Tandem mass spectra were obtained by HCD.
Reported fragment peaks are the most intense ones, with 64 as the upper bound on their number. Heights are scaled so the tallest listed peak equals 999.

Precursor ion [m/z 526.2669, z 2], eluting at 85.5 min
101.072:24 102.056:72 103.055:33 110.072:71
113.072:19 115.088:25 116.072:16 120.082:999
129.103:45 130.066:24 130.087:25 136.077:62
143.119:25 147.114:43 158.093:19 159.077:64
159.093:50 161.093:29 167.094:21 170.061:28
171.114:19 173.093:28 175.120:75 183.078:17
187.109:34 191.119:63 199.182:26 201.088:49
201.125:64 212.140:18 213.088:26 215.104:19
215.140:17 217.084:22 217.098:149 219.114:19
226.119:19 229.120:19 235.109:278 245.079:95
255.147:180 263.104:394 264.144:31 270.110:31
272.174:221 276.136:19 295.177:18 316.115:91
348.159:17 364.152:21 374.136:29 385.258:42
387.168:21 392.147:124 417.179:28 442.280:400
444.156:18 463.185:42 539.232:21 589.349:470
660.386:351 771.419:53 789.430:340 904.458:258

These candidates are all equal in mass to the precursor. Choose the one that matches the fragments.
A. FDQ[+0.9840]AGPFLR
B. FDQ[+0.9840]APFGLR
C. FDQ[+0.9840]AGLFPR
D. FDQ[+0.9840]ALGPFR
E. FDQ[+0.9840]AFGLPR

E. The counts of b and y ions that match are 9 for A, 9 for B, 10 for C, 9 for D and 12 for E.

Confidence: high
Peak identities: 175.120 y1+, 272.174 y2+, 385.258 y3+, 442.280 y4+, 589.349 y5+, 295.177 y5++, 660.386 y6+, 789.430 y7+, 904.458 y8+, 263.104 b2+, 392.147 b3+, 463.185 b4+, 158.093 y1-NH3+, 255.147 y2-NH3+, 374.136 b3-H2O+, 235.109 a2+, 364.152 a3+, 143.119 int GL-CO, 171.114 int GL, 173.093 int Q[+0.9840]A-CO, 191.119 int AF-CO, 201.088 int Q[+0.9840]A, 217.084 int DQ[+0.9840]-CO, 219.114 int AF, 245.079 int DQ[+0.9840], 276.136 int AFG, 316.115 int DQ[+0.9840]A, 348.159 int Q[+0.9840]AF, 120.082 imm. F